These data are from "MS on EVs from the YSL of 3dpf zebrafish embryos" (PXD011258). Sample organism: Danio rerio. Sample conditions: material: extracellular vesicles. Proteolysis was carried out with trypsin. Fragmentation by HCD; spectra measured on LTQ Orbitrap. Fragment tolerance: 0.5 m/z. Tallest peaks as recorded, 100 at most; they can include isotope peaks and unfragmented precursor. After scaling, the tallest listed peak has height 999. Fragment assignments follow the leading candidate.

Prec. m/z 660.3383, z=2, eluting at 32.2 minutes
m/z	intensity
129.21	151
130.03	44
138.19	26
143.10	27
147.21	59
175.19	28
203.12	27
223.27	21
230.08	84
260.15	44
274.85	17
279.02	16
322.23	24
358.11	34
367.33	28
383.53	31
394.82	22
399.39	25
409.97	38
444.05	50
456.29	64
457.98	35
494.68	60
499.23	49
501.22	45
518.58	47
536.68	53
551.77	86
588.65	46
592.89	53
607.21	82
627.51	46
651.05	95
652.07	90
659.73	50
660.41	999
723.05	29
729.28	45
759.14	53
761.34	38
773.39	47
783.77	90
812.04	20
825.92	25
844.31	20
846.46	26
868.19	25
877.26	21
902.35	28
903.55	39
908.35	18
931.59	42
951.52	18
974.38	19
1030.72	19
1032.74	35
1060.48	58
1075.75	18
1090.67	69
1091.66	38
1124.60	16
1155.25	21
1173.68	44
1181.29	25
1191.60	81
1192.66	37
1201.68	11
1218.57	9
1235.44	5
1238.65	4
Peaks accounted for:
y1+ 147.21
y2+ 260.15
y7+ 759.14
y8+ 846.46
y10+ 1090.67
y11+ 1191.60
b2+ 230.08
b7+ 761.34
b9+ 931.59
b10+ 1060.48
b11+ 1173.68
y1-H2O+ 129.21
b4-H2O+ 456.29
parent-H2O++ 651.05
y10+ 13C 1091.66
y11+ 13C 1192.66
ID: KTDESAEGIELK
Posterior probability: 99%
Other contenders: none found
Modifications: none | Calculated mass: 1318.6616 Da | Intensity explained: 26% | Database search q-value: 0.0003 | Neutral mass: 1318.662 Da | Stretches of unproven order: D3-E4, A6-E7, G8-I9